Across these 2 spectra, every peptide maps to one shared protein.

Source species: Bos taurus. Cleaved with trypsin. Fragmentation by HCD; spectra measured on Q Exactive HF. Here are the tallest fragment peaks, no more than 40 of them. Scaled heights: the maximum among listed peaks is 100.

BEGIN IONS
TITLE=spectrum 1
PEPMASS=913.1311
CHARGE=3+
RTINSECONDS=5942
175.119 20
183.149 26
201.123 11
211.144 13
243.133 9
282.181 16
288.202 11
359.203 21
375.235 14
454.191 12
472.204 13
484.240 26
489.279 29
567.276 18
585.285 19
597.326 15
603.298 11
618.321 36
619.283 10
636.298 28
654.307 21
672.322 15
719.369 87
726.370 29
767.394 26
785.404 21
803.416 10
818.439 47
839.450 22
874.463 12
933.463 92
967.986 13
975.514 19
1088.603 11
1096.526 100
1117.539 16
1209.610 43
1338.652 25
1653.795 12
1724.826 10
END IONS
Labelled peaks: y1 at 175.12; int LP-28 at 183.15; int LS at 201.12; int LP at 211.14; int LE at 243.13; int PIA at 282.18; y2 at 288.20; y3 at 375.24; b5-18 at 472.20; int PIASD at 484.24; y4 at 489.28; b6-18 at 585.29; int PIASDL at 597.33; b6 at 603.30; y5 at 618.32; b7-18 at 672.32; y6 at 719.37; y12^2+ at 726.37; b8-18 at 785.40; b8 at 803.42; y7 at 818.44; y8 at 933.46; y17^2+ at 967.99; y9 at 1096.53; y10 at 1209.61; y11 at 1338.65; y14 at 1653.80; y15 at 1724.83
Suggested sequence: GTETTLSLPIASDLELYDVTENSLR 99%

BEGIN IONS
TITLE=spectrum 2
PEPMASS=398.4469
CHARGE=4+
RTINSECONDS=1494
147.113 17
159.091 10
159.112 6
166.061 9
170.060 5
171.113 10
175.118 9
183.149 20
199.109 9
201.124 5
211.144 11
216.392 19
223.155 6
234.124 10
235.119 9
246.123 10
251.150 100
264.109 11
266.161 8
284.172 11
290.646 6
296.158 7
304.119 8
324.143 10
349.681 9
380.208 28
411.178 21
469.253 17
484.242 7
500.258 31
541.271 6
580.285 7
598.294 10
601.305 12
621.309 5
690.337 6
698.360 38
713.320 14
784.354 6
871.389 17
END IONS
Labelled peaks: y1 at 147.11; imm. W at 159.09; a2 at 159.11; y2-18 at 266.16; y2 at 284.17; y5-18^2+ at 290.65; int SWH at 411.18; y4 at 469.25; int PLSAD at 484.24; y10^2+ at 541.27; y5-18 at 580.29; y5 at 598.29; y6 at 713.32; y7 at 784.35; y8 at 871.39
Suggested sequence: VSWHPLSADEGQHK 99%

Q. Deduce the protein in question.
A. Collagen alpha-1(XIV) chain (COL14A1, E1BA17).